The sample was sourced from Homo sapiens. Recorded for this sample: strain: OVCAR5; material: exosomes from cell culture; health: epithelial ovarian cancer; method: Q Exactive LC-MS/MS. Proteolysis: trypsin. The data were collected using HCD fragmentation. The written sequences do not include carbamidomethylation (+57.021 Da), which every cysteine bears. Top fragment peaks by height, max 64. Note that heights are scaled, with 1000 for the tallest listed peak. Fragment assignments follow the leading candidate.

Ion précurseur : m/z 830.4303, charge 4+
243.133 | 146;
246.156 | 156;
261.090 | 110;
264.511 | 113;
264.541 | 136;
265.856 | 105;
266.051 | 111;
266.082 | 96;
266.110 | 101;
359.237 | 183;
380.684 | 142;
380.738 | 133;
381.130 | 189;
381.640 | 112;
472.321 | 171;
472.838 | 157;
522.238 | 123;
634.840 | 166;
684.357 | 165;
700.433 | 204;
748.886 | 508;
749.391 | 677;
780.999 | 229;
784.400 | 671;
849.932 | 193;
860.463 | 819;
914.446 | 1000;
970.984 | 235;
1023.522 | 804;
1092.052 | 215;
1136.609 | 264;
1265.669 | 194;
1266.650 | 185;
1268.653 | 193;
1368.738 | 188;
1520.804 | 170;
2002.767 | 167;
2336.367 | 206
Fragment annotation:
m/z 914.446: b15++
m/z 860.463: y7
m/z 1023.522: y8
m/z 749.391: b12++ iso1
m/z 784.400: b13++
m/z 748.886: b12++
m/z 1136.609: y9
m/z 970.984: b16++
m/z 1092.052: b18++
m/z 700.433: y6
m/z 1265.669: y10
m/z 849.932: b14++
m/z 1268.653: b10
m/z 359.237: y3
m/z 472.321: y4
m/z 634.840: b10++
m/z 684.357: b11++
m/z 246.156: y2
m/z 243.133: int. EI
m/z 261.090: int. ME
Top hit: VEHIIREDYLVEAMEILELYCDLLLAR
ID confidence: 99%
Other contenders: none
Theoretical neutral mass: 3317.7040 Da; Precursor error: -3.6 ppm; Bond coverage: 15 of 26; Source protein: IST1 homolog (IST1, P53990); Location: 56-82; Organism: Homo sapiens; Order not fixed by the main ion series: V1-L10, D22-L23, A26-R27